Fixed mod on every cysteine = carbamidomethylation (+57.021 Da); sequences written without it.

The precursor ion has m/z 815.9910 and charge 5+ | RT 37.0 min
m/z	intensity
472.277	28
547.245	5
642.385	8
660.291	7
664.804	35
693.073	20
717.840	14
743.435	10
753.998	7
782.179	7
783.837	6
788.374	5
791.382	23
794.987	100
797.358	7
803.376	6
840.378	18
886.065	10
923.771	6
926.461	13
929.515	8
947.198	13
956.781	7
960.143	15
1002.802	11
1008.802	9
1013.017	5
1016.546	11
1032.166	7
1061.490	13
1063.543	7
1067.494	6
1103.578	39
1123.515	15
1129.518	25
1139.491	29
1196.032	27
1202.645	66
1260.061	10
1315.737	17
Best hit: unassigned
Neutral mass: 4074.919 Da

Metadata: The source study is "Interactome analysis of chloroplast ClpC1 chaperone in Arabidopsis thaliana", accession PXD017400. organism=Arabidopsis thaliana. The sample: material: rosette leaf, StrepTactin affinity eluate. Digestion: trypsin. Instrument for these spectra: Q Exactive.